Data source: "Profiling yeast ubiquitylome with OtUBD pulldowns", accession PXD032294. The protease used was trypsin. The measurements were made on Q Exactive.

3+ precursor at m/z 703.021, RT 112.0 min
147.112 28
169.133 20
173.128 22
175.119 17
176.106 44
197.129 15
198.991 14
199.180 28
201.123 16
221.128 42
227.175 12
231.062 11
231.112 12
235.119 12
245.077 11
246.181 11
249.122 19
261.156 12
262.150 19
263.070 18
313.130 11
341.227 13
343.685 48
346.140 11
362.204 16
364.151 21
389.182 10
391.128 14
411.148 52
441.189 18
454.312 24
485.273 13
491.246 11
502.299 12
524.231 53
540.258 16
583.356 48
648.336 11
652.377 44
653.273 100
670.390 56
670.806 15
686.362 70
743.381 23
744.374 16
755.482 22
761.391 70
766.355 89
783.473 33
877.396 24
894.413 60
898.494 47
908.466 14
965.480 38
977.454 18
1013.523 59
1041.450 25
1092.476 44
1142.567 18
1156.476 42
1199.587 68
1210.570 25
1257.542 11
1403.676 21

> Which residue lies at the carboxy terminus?
K = lysine.

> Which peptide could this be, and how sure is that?
RLALESIDDEGFGW(+15.99)QQVK, strong, 90%

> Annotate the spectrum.
147.112 y1+; 246.181 y2+; 341.227 b3+; 454.312 b4+; 485.273 y4-NH3+; 502.299 y4+; 583.356 b5+; 652.377 b6-H2O+; 670.390 b6+; 744.374 y6-NH3+; 761.391 y6+; 783.473 b7+; 898.494 b8+; 908.466 y7+; 965.480 y8+; 1013.523 b9+; 1142.567 b10+; 1199.587 b11+; 1403.676 b13+

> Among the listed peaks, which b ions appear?
b3, b4, b5, b6, b7, b8, b9, b10, b11 and b13.

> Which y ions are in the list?
y1, y2, y4, y6, y7 and y8.

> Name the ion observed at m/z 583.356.
At m/z 583.356: b5+, corresponding to the first 5 residues (RLALE), charge 1+.

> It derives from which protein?
Inorganic phosphate transporter PHO84 (PHO84, P25297), residues 47 to 64.